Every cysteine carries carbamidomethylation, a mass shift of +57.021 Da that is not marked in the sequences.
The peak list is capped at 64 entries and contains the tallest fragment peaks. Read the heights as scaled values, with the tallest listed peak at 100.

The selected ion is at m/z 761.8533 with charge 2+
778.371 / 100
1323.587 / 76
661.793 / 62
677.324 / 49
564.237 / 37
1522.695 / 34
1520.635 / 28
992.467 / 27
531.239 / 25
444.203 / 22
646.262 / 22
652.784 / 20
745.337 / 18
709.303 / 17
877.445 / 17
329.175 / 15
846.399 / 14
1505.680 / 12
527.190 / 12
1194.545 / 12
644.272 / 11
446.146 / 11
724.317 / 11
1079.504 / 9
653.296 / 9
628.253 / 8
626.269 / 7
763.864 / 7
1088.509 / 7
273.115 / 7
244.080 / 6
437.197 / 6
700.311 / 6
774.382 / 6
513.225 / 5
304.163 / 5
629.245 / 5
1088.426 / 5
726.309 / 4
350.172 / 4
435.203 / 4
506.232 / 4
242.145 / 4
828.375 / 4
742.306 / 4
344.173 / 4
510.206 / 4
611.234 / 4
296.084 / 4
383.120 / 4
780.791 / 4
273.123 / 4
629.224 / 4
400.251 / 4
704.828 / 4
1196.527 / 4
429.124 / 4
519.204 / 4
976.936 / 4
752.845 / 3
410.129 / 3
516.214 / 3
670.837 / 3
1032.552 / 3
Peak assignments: 304.163 y2 +ER; 435.203 y3 +M; 564.237 y4 +E; 677.324 y5 +I; 778.371 y6 +T; 877.445 y7 +V; 992.467 y8 +D; 1079.504 y9 +S; 1194.545 y10 +D; 661.793 y11^2 +Q; 444.203 b4; 531.239 b5 +S; 646.262 b6 +D; 745.337 b7 +V; 846.399 b8 +T; 1088.509 b10 +IE; 652.784 y11-H2O^2; 653.296 y11-NH3^2; 513.225 b5-H2O; 628.253 b6-H2O; 629.245 b6-NH3; 828.375 b8-H2O; 752.845 precursor-H2O^2; 1522.695 precursor
ID: SLQDSDVTIEMER (99%)
PTMs: none | Calculated monoisotopic mass: 1521.6981 Da | Error: -4.0 ppm | Cleavages seen: 10 of 12 | Measured neutral mass: 1521.692 Da | Order not fixed by the main ion series: S1-L2, E12-R13

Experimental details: Enzymatic digestion was performed using trypsin.